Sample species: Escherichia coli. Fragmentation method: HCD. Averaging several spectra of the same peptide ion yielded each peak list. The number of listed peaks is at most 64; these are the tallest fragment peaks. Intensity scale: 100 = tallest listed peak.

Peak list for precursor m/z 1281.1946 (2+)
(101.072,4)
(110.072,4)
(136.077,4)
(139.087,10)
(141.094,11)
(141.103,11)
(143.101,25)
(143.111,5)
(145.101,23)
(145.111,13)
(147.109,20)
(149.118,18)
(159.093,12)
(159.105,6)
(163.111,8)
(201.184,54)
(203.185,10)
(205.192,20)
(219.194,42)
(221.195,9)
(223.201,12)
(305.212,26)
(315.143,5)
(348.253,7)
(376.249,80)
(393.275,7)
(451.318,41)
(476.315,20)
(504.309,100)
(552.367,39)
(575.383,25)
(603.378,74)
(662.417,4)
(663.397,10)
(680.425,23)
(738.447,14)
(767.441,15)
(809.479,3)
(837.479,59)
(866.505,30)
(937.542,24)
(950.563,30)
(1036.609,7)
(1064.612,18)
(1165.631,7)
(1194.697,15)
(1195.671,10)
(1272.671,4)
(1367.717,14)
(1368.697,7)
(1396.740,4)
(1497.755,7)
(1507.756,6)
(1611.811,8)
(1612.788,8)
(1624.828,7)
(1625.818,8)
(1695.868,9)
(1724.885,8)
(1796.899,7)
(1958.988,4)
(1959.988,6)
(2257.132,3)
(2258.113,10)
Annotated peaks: y1 +K[+304.2054] at 451.318 | y2 +T at 552.367 | y3 +Q at 680.425 | y4 +W at 866.505 | y5 +A at 937.542 | y6 +V at 1036.609 | y8 +GT at 1194.697 | y10 +SD at 1396.740 | y12 +NT at 1611.811 | y13 +L at 1724.885 | y15 +YA at 1958.988 | b1 +[+304.2054]-A at 376.249 | b2 +Q at 504.309 | b3 +V at 603.378 | b5 +YA at 837.479 | b6 +L at 950.563 | b7 +N at 1064.612 | b10 +TSD at 1367.717 | b13 +GTV at 1624.828 | b14 +A at 1695.868 | y3-H2O at 662.417 | y3-NH3 at 663.397 | b12-H2O at 1507.756 | a1 at 348.253 | a2 at 476.315 | a3 at 575.383 | a5 at 809.479 | precursor-NH3++ at 1272.671 | int WQ at 315.143 | immonium Q at 101.072 | immonium Y at 136.077 | immonium W at 159.093 | intact tag at 305.212 | y12 13C at 1612.788 | b13 13C at 1625.818 | y15 13C at 1959.988
Candidate peptides:
#1 [+304.2054]-AQVYALNTSDGTVAWQTK[+304.2054], confident
Elemental formula: C100[13C]14H181N29[15N]2O35
Source protein: Outer membrane protein assembly factor BamB (bamB, P77774)
Organism: Escherichia coli